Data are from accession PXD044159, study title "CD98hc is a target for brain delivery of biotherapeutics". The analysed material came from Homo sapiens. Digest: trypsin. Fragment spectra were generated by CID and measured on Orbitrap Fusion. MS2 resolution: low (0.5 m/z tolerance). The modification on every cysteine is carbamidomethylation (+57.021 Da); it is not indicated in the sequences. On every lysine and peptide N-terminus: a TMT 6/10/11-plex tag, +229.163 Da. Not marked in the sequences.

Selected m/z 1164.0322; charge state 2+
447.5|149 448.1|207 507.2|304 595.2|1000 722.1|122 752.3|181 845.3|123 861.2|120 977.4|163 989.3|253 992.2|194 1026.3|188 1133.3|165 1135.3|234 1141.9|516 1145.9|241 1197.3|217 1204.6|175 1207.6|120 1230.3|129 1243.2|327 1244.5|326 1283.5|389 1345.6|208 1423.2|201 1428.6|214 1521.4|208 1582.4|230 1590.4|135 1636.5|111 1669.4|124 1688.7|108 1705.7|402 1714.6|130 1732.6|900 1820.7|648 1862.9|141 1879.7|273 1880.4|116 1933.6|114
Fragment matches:
mz,ion
448.1,b2+
507.2,y4+
595.2,b3+
752.3,y14-H2O++
845.3,b6-H2O+
1026.3,b7+
1230.3,y11+
1244.5,b9+
1345.6,b10+
1428.6,b11-H2O+
1521.4,y14+
1688.7,b14-NH3+
1705.7,b14+
1714.6,y16-H2O+
1732.6,y16+
1820.7,b15+
1879.7,y17+
Ranking:
  AFFPNGYAFTTGSDDATCR | firm, 99%
Mods: only the fixed ones
Formula: C100[13C]4H148N25[15N]O33S
Calculated monoisotopic mass: 2326.0527 Da
Explained intensity: 55%
Species: Homo sapiens
Observed mass: 2326.050 Da
Residues whose order the peaks leave open: A1-F2, P4-N5, G6-Y7, T11-D14, A16-R19